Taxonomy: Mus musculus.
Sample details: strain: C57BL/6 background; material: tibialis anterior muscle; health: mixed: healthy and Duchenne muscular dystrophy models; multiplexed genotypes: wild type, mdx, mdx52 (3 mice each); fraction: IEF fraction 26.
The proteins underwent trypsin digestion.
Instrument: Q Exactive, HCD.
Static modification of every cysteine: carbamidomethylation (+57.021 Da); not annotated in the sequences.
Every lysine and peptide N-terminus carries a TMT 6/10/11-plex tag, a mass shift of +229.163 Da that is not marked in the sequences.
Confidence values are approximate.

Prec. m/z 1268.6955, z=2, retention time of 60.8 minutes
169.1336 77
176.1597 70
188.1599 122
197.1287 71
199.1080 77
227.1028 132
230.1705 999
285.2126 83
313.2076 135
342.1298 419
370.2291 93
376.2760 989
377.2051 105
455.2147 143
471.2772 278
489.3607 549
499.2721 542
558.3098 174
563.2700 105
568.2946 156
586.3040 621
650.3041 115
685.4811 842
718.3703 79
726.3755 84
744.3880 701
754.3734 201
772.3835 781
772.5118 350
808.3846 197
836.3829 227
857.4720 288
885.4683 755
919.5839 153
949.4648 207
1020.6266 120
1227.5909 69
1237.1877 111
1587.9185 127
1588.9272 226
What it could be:
* M[+15.9949]GESWIPEDLLTFSPVLK, probability 99%
Molecular formula: C112[13C]8H188N22[15N]2O33S
Calculated mass: 2535.3700 Da
Precursor mass error: +2.5 ppm
Explained intensity: 76%
Protein: Heme A synthase COX15 (Cox15, Q8BJ03)
Location: 299-316
Taxon: Mus musculus
Neutral mass: 2535.376 Da
Residues the ladder does not order: G2-E3, P7-L11, P15-V16
Peak assignments:
- 230.1705: cleaved tag
- 376.2760: y1
- 685.4811: y4
- 772.3835: b5-CH4SO
- 885.4683: b6-CH4SO
- 586.3040: b4-CH4SO
- 489.3607: y2
- 499.2721: b3-CH4SO
- 342.1298: int(PED)
- 772.5118: y5
- 836.3829: b5
- 1588.9272: y12 13C
- 949.4648: b6
- 808.3846: a5
- 568.2946: int(PEDLL)
- 919.5839: y6
- 455.2147: int(IPED)
- 1587.9185: y12
- 1020.6266: y7
- 650.3041: b4
- 377.2051: b1
- 563.2700: b3
- 370.2291: b2-CH4SO